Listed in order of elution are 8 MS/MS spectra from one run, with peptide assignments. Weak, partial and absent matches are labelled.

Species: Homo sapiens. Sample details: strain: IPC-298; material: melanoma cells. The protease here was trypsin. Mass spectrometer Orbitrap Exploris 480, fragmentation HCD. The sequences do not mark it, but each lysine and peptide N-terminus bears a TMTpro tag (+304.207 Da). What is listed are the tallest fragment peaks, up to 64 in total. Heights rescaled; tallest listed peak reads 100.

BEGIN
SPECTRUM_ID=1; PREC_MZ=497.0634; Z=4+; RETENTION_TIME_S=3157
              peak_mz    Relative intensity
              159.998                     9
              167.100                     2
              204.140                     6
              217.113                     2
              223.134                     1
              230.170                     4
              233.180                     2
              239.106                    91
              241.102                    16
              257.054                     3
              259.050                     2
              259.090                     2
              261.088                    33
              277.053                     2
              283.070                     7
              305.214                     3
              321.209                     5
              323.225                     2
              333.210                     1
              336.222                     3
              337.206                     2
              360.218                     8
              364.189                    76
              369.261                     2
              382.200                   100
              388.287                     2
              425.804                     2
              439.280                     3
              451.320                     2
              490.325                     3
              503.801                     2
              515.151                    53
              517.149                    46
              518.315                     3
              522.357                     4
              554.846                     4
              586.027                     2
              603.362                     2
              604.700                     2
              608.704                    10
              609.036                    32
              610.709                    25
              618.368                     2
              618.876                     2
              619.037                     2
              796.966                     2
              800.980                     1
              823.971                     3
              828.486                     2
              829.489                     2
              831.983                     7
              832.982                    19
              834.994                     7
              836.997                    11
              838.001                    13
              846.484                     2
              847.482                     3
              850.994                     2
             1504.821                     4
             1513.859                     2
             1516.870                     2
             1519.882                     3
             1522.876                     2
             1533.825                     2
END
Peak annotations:
451.320 → y1
522.357 → y2
439.280 → y5^2
503.801 → y6^2
369.261 → b1^2
425.804 → b2^2
490.325 → b3^2
554.846 → b4^2
618.876 → b5^2
305.214 → tag ion
Interpretation: KLEEQARAK
Assignment confidence: 0.90
Monoisotopic mass: 1984.2251 Da
Precursor error: -0.3 ppm
Bond coverage: 7 of 8
Order not fixed by the main ion series: A6-R7

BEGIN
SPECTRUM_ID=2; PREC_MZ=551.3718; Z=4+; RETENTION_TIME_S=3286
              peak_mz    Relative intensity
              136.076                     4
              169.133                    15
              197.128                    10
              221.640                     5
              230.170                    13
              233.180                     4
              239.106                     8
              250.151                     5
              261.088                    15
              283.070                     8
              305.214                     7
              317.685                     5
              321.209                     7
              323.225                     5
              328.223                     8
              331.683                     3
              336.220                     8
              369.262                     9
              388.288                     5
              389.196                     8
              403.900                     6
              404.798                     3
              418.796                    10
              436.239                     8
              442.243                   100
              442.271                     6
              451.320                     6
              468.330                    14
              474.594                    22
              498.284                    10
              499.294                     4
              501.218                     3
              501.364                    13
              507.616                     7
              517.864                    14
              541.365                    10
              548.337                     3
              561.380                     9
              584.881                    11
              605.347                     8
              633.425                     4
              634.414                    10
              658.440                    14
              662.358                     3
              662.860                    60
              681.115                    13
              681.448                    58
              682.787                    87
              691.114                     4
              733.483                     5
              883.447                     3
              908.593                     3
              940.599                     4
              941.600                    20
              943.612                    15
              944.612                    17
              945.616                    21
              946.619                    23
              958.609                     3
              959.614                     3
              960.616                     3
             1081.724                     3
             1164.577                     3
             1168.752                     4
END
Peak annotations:
451.320 → y1
1081.724 → y4
541.365 → y4^2
1168.752 → y5
584.881 → y5^2
634.414 → y6^2
733.483 → y8^2
369.262 → b1^2
418.796 → b2^2
468.330 → b3^2
517.864 → b4^2
561.380 → b5^2
305.214 → tag ion
Interpretation: KVVVSPTKK
Assignment confidence: 0.90
Monoisotopic mass: 2201.4618 Da
Precursor error: -1.7 ppm
Bond coverage: 6 of 8
Order not fixed by the main ion series: P6-K8

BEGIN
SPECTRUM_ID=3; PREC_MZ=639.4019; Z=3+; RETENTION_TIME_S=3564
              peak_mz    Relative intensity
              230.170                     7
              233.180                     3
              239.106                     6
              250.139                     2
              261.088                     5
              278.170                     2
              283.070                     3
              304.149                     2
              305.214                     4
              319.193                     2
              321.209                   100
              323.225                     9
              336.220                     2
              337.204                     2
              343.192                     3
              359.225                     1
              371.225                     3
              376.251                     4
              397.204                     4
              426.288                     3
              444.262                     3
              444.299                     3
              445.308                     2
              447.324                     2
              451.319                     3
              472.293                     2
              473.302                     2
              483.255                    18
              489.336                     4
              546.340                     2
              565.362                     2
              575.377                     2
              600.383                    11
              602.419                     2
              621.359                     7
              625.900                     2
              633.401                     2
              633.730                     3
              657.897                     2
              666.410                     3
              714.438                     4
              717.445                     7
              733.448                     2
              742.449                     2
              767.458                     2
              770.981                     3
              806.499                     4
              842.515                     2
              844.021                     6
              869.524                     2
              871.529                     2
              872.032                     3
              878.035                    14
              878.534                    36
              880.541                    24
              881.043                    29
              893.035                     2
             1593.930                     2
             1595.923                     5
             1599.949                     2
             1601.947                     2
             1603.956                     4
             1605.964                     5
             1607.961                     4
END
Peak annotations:
451.319 → y1
565.362 → y2
666.410 → y3
767.458 → y4
600.383 → y5^2
657.897 → y6^2
714.438 → y7^2
770.981 → y8^2
376.251 → b1
489.336 → b2
602.419 → b3
717.445 → b4
575.377 → b5^2
625.900 → b6^2
733.448 → b8^2
633.401 → parent-18^3
633.730 → parent-17^3
305.214 → tag ion
Interpretation: AILDKTTNK
Assignment confidence: 0.90
Monoisotopic mass: 1915.1924 Da
Precursor error: -4.4 ppm
Bond coverage: 8 of 8
Order not fixed by the main ion series: none

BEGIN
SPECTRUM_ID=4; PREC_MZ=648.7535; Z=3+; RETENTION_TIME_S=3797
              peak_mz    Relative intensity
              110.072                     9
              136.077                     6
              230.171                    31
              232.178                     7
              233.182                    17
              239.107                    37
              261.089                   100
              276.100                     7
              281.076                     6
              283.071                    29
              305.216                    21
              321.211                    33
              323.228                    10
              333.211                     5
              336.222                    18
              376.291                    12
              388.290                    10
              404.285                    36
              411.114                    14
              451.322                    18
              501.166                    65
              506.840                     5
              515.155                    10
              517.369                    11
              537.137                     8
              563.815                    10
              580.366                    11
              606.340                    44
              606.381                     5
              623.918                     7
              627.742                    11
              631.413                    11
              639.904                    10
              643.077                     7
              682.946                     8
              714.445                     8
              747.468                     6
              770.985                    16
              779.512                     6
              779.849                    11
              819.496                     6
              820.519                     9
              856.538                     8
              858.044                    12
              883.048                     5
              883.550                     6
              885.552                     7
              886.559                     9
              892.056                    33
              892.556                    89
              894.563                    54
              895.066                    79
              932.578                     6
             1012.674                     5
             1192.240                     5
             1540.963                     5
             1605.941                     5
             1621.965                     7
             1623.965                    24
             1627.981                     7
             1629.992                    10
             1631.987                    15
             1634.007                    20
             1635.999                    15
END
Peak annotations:
451.322 → y1
580.366 → y2
1012.674 → y3
506.840 → y3^2
714.445 → y7^2
1540.963 → y8
770.985 → y8^2
404.285 → b1
517.369 → b2
631.413 → b3
819.496 → b5
932.578 → b6
682.946 → b7^2
747.468 → b8^2
376.291 → a1
643.077 → parent-17^3
305.216 → tag ion
Interpretation: VLNTSLKEK
Assignment confidence: 0.99
Monoisotopic mass: 1943.2237 Da
Precursor error: +7.7 ppm
Bond coverage: 7 of 8
Order not fixed by the main ion series: T4-S5

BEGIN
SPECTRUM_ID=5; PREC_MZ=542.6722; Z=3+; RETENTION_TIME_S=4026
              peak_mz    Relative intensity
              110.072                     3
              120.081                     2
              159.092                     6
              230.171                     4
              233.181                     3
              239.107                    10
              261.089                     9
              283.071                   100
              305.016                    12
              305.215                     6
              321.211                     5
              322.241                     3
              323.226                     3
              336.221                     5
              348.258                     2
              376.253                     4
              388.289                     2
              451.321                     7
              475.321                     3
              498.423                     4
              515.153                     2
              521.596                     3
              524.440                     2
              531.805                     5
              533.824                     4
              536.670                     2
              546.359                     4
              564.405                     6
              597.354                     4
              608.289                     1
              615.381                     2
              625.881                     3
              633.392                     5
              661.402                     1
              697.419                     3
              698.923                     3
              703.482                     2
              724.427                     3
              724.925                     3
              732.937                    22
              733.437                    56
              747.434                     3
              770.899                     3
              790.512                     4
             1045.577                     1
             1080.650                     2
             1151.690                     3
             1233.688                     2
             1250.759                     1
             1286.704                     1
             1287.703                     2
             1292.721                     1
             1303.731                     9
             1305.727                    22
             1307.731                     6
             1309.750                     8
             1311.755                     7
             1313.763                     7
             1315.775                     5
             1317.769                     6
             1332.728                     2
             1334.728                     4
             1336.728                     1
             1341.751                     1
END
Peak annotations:
451.321 → y1
564.405 → y2
1080.650 → y6
1151.690 → y7
1250.759 → y8
625.881 → y8^2
376.253 → b1
475.321 → b2
546.359 → b3
633.392 → b4
531.805 → b7^2
703.482 → y3-17
790.512 → y4-17
615.381 → b4-18
1045.577 → b7-17
348.258 → a1
536.670 → parent-18^3
159.092 → W immonium
305.215 → tag ion
Interpretation: AVASWSRIK
Assignment confidence: 0.90
Monoisotopic mass: 1624.9910 Da
Precursor error: +2.3 ppm
Bond coverage: 6 of 8
Order not fixed by the main ion series: W5-R7

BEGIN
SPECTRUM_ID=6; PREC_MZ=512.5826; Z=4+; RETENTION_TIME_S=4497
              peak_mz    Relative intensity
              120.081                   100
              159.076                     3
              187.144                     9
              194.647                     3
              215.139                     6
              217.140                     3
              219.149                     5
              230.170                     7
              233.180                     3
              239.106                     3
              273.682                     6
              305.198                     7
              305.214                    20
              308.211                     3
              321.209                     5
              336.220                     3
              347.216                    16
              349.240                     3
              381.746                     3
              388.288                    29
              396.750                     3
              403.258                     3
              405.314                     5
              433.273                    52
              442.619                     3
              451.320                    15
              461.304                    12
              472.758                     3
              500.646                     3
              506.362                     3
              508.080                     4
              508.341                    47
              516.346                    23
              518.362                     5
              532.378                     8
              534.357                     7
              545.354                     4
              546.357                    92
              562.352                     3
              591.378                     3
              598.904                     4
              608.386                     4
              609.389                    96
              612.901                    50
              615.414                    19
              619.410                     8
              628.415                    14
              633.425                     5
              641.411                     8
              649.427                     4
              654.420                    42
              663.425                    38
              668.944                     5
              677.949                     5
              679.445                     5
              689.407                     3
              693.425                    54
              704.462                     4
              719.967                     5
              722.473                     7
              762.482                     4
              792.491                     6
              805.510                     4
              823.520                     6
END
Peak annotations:
451.320 → y1
508.341 → y2
609.389 → y3
305.198 → y3^2
722.473 → y4
823.520 → y5
628.415 → y6^2
677.949 → y7^2
433.273 → b1
546.357 → b2
693.425 → b3
792.491 → b4
612.901 → b5^2
663.425 → b6^2
719.967 → b7^2
591.378 → y3-18
704.462 → y4-18
805.510 → y5-18
403.258 → y5-18^2
619.410 → y6-18^2
668.944 → y7-18^2
654.420 → b6-18^2
518.362 → a2
508.080 → parent-18^4
159.076 → int. TG
187.144 → int. TL-28
215.139 → int. TL
506.362 → int. KT-28
516.346 → int. KT-18
532.378 → int. VK
534.357 → int. KT
615.414 → int. VKT-18
633.425 → int. VKT
679.445 → int. FVK
120.081 → F immonium
305.214 → tag ion
Interpretation: QIFVKTLTGK
Assignment confidence: 0.99
Monoisotopic mass: 2046.3023 Da
Precursor error: -0.5 ppm
Bond coverage: 9 of 9
Order not fixed by the main ion series: none

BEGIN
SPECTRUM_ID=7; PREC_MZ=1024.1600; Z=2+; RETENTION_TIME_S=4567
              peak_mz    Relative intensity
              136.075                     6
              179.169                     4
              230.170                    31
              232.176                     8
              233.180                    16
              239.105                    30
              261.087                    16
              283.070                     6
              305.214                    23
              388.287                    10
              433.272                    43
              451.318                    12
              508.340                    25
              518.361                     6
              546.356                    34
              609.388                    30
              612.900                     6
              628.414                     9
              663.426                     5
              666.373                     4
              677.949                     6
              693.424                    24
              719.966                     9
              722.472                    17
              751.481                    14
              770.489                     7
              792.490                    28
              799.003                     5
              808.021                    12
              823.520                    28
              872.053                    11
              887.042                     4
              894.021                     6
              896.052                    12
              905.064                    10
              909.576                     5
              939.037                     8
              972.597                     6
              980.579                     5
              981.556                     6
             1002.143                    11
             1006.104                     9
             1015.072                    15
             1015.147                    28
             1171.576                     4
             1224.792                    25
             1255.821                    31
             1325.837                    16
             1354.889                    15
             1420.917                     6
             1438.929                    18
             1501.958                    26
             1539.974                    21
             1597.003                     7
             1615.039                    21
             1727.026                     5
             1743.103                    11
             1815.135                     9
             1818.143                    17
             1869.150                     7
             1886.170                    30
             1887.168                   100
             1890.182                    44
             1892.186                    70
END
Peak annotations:
451.318 → y1
508.340 → y2
609.388 → y3
722.472 → y4
823.520 → y5
1255.821 → y6
628.414 → y6^2
1354.889 → y7
677.949 → y7^2
1501.958 → y8
751.481 → y8^2
1615.039 → y9
808.021 → y9^2
433.272 → b1
546.356 → b2
693.424 → b3
792.490 → b4
1224.792 → b5
612.900 → b5^2
1325.837 → b6
663.426 → b6^2
1438.929 → b7
719.966 → b7^2
1539.974 → b8
770.489 → b8^2
1597.003 → b9
799.003 → b9^2
1420.917 → b7-18
518.361 → a2
1015.147 → parent-18^2
305.214 → tag ion
Interpretation: QIFVKTLTGK
Assignment confidence: 0.99
Monoisotopic mass: 2046.3023 Da
Precursor error: +1.5 ppm
Bond coverage: 9 of 9
Order not fixed by the main ion series: none

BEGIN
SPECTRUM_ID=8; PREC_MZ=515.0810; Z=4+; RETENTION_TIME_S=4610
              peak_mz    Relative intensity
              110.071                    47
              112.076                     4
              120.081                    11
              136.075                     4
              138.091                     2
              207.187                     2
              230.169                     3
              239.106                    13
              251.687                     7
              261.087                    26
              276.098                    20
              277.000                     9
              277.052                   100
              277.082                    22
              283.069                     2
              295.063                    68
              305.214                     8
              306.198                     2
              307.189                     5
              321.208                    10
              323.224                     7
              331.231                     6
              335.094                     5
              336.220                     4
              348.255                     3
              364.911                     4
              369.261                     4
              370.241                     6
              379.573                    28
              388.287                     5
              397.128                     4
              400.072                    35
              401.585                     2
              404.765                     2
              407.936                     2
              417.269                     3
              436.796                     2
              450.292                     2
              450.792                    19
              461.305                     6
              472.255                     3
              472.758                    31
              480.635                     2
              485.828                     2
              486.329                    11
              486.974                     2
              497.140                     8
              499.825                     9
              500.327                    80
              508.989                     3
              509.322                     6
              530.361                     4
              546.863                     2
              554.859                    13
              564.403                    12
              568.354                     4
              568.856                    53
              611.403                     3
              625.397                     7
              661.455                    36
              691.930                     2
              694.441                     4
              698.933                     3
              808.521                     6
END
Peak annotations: none made
Interpretation: no peptide assigned